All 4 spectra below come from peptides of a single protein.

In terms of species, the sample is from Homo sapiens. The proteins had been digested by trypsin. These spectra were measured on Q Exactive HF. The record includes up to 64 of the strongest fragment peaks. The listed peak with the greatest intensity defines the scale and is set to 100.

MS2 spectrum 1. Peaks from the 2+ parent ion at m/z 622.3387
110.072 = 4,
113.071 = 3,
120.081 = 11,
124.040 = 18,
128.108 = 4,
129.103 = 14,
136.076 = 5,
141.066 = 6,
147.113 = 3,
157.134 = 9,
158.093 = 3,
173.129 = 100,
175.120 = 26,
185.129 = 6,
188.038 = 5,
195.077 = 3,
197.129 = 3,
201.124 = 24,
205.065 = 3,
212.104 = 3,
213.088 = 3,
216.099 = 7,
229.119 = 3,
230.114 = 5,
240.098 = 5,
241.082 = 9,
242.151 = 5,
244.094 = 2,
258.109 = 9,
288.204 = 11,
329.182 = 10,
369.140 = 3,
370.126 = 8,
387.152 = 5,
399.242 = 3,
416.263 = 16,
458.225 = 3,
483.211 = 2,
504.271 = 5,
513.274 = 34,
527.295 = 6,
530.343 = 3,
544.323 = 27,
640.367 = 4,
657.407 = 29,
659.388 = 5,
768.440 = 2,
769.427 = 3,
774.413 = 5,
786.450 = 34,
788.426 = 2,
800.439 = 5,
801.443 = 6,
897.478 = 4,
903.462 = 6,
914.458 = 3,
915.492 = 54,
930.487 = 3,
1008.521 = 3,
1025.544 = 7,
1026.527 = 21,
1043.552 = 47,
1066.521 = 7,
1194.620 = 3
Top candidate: SIQEELQQLR (prob. 0.99)
Matched peaks:
175.120,y1+
288.204,y2+
416.263,y3+
544.323,y4+
657.407,y5+
786.450,y6+
915.492,y7+
1043.552,y8+
201.124,b2+
329.182,b3+
458.225,b4+
158.093,y1-NH3+
527.295,y4-NH3+
768.440,y6-H2O+
769.427,y6-NH3+
897.478,y7-H2O+
1025.544,y8-H2O+
1026.527,y8-NH3+
513.274,y8-H2O++
173.129,a2+
230.114,internal-QE-CO
240.098,internal-QE-H2O
242.151,internal-IQ
258.109,internal-QE
369.140,internal-QEE-H2O
387.152,internal-QEE

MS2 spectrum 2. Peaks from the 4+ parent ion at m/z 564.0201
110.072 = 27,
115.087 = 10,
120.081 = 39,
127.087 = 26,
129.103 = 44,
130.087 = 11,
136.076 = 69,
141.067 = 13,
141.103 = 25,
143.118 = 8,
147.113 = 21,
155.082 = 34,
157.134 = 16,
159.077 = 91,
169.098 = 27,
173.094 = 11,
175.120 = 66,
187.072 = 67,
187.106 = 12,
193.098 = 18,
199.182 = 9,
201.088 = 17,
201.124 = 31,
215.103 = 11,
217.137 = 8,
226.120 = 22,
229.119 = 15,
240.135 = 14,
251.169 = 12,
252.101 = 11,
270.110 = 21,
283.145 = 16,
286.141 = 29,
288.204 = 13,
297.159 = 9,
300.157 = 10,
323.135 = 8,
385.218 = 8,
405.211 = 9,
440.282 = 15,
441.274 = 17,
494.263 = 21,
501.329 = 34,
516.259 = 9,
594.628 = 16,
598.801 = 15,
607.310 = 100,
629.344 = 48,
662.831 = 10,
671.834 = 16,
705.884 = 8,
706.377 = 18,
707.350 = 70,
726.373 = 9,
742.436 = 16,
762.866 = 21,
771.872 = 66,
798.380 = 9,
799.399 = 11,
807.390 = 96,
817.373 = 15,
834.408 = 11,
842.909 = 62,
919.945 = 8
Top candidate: DALDGPAAEAEPEHSFDGLRR (prob. 0.99)
Matched peaks:
175.120,y1+
501.329,y4+
251.169,y4++
494.263,y8++
607.310,y10++
405.211,y10+++
671.834,y11++
707.350,y12++
771.872,y13++
807.390,y14++
842.909,y15++
594.628,y16+++
919.945,y17++
187.072,b2+
300.157,b3+
598.801,y10-NH3++
662.831,y11-H2O++
762.866,y13-H2O++
798.380,y14-H2O++
159.077,a2+
127.087,internal-GP-CO
141.103,internal-PA-CO
155.082,internal-GP
169.098,internal-PA
173.094,internal-AE-CO
201.088,internal-AE
201.124,internal-LD-CO
226.120,internal-GPA
229.119,internal-LD
240.135,internal-PAA
270.110,internal-DGP
286.141,internal-LDG
297.159,internal-GPAA
110.072,imm H
120.081,imm F

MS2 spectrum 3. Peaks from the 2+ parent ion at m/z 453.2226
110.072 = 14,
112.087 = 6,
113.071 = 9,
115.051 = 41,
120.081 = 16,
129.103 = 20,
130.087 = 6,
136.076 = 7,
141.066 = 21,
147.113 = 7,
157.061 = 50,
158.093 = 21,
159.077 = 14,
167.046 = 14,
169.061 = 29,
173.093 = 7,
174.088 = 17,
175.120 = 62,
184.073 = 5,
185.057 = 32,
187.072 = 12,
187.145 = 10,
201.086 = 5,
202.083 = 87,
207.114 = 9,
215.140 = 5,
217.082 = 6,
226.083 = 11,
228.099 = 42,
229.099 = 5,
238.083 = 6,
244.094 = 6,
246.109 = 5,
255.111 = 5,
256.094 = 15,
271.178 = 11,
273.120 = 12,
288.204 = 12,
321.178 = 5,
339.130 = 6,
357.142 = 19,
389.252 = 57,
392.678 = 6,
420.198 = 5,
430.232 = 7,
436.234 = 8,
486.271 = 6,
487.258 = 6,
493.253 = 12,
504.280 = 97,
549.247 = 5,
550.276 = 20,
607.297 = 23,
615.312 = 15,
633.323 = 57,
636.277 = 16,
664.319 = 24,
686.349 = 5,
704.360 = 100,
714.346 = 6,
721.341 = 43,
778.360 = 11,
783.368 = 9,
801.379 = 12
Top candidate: SNAEDTLR (prob. 0.99)
Matched peaks:
175.120,y1+
288.204,y2+
389.252,y3+
504.280,y4+
633.323,y5+
704.360,y6+
202.083,b2+
273.120,b3+
158.093,y1-NH3+
271.178,y2-NH3+
486.271,y4-H2O+
487.258,y4-NH3+
615.312,y5-H2O+
686.349,y6-H2O+
801.379,y7-NH3+
184.073,b2-H2O+
185.057,b2-NH3+
255.111,b3-H2O+
256.094,b3-NH3+
174.088,a2+
173.093,internal-AE-CO
187.145,internal-TL-CO
201.086,internal-AE
215.140,internal-TL
217.082,internal-DT
112.087,imm R-NH3

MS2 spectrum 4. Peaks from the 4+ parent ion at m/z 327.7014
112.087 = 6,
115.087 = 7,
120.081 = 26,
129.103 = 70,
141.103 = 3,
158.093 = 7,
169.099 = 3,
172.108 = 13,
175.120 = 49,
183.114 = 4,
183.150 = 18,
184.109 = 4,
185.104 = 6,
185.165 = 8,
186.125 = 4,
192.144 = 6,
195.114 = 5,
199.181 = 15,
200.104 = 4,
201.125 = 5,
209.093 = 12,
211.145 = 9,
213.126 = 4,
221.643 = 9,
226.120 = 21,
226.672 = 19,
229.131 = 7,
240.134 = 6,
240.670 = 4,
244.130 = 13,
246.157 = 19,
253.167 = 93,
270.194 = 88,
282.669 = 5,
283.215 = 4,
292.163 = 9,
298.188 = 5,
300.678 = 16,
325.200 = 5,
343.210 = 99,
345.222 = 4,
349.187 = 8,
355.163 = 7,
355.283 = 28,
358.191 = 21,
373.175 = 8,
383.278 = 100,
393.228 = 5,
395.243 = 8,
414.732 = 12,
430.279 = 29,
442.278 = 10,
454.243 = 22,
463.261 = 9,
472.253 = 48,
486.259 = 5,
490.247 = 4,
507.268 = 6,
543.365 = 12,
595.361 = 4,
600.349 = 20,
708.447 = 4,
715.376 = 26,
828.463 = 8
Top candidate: LRLPLDKEPAR (prob. 0.99)
Matched peaks:
175.120,y1+
246.157,y2+
343.210,y3+
172.108,y3++
472.253,y4+
600.349,y5+
300.678,y5++
715.376,y6+
358.191,y6++
828.463,y7+
414.732,y7++
463.261,y8++
270.194,b2+
383.278,b3+
192.144,b3++
240.670,b4++
708.447,b6+
158.093,y1-NH3+
229.131,y2-NH3+
325.200,y3-H2O+
454.243,y4-H2O+
292.163,y5-NH3++
349.187,y6-H2O++
253.167,b2-NH3+
355.283,a3+
141.103,internal-PA-CO
169.099,internal-PA
183.150,internal-LP-CO
211.145,internal-LP
244.130,internal-DK
355.163,internal-DKE-H2O
373.175,internal-DKE
486.259,internal-LDKE
112.087,imm R-NH3

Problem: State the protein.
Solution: Plectin (PLEC, Q15149).